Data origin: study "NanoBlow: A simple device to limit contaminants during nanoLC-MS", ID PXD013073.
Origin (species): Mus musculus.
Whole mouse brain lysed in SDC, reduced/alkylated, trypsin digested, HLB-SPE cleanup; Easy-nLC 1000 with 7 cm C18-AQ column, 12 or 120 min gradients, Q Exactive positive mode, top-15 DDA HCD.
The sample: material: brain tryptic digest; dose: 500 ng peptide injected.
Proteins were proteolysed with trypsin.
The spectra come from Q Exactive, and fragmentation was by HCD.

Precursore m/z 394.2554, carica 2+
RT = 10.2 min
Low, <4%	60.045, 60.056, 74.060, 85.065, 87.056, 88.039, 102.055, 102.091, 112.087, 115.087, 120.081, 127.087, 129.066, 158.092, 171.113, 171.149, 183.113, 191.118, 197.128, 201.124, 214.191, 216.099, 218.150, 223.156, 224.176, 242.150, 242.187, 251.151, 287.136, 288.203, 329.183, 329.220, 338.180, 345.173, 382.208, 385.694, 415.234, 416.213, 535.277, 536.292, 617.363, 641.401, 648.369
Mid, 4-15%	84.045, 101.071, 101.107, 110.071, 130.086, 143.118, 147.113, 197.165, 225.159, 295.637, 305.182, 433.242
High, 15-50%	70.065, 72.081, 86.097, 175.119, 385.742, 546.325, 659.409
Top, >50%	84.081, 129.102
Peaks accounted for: 60.045 immonium S, 84.045 immonium Q-NH3, 84.081 immonium K-NH3, 86.097 immonium L/I, 101.071 immonium Q, 101.107 a1, 129.102 y1-H2O, 130.086 y1-NH3, 147.113 y1, 201.124 y2-NH3, 214.191 a2, 218.150 y2, 224.176 b2-H2O, 225.159 b2-NH3, 242.187 b2, 287.136 internal QSA, 305.182 y3, 329.183 internal IQS, 385.742 p-NH3 2+, 415.234 y4-H2O, 416.213 y4-NH3, 433.242 y4, 546.325 y5, 641.401 b6, 659.409 y6
Peptide: KIIQSAK
Reliability: 0.99
PTMs: none
Molecular formula: C35H66N10O10
Calculated monoisotopic mass: 786.4963 Da
Explained intensity: 68%
Bonds covered: 6 of 6
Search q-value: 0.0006
Precursor neutral mass: 786.496 Da
Order not fixed by the main ion series: none